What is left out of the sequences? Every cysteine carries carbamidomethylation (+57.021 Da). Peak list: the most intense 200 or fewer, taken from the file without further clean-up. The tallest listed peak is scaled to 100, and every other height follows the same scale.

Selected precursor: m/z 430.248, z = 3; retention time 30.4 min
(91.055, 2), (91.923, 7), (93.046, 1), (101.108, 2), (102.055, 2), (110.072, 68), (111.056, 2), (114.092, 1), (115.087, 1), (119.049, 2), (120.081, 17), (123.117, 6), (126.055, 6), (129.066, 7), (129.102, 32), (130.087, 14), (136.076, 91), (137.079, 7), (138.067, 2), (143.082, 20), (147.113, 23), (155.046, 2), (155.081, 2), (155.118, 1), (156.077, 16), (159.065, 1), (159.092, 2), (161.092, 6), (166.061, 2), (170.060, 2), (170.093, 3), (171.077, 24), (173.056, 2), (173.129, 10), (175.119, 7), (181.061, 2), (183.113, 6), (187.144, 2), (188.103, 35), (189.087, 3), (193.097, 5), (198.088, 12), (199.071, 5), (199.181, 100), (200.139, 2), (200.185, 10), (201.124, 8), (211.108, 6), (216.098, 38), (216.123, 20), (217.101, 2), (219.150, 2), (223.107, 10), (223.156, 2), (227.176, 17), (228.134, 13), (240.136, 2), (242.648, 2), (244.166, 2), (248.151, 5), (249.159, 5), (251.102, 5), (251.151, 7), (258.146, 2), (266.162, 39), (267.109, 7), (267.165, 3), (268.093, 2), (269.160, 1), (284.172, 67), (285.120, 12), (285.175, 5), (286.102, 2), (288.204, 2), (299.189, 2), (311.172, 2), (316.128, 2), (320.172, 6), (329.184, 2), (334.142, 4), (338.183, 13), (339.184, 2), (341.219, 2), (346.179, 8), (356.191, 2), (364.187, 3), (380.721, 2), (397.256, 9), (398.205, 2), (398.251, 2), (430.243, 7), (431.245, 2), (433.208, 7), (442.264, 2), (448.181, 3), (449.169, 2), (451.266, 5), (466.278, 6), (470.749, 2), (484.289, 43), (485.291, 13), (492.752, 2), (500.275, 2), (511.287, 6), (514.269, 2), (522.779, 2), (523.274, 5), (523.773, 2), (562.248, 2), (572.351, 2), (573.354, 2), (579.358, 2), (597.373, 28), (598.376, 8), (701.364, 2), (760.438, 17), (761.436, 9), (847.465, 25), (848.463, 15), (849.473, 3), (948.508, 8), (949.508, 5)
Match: LINTSYLSIHK 99%
Cleavages seen: 9 of 10; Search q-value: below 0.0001; Source protein: Calpain-5 (Capn5, O08688); Residues: 342-352; Residues the ladder does not order: none
Peak labels: immonium K = 101.11, immonium H = 110.07, y1-H2O = 129.10, y1-NH3 = 130.09, immonium Y = 136.08, immonium Y M+1 = 137.08, y1 = 147.11, internal TS-CO = 161.09, internal TS-H2O = 171.08, internal LS-CO = 173.13, internal LS-H2O = 183.11, internal NT-CO = 188.10, internal TS = 189.09, internal NT-H2O = 198.09, a2 = 199.18, internal IN-CO = 200.14, a2 M+1 = 200.19, internal LS = 201.12, internal NT = 216.10, internal NT M+1 = 217.10, internal SY-CO = 223.11, internal IH-CO = 223.16, b2 = 227.18, internal IN = 228.13, y4(2+) = 242.65, internal SY = 251.10, internal IH = 251.15, y2-H2O = 266.16, y2-H2O M+1 = 267.17, y2 = 284.17, y2 M+1 = 285.18, y5(2+) = 299.19, internal INT-H2O = 311.17, internal SIH-H2O = 320.17, internal INT = 329.18, internal SIH = 338.18, internal SIH M+1 = 339.18, b3 = 341.22, internal SYL-H2O = 346.18, internal SYL = 364.19, y6(2+) = 380.72, y3 = 397.26, b4 = 442.26, internal LSIH = 451.27, y4-H2O = 466.28, y4 = 484.29, y4 M+1 = 485.29, b5-H2O = 511.29, y9-H2O(2+) = 522.78, y9-NH3(2+) = 523.27, y9-NH3(2+) M+1 = 523.77, y5-H2O = 579.36, y5 = 597.37, y5 M+1 = 598.38, y6 = 760.44, y6 M+1 = 761.44, y7 = 847.47, y7 M+1 = 848.46, y7 M+2 = 849.47, y8 = 948.51, y8 M+1 = 949.51

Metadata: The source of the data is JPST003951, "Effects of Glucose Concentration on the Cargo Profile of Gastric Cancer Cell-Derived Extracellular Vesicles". The sample comes from Mus musculus. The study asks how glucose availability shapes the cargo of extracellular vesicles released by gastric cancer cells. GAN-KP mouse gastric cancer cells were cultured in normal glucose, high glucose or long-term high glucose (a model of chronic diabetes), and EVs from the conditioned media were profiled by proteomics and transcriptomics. Experimental condition: strain: GAN-KP gastric cancer cells; material: extracellular vesicles from conditioned medium. The proteins had been digested by trypsin. Acquisition instrument: Q Exactive.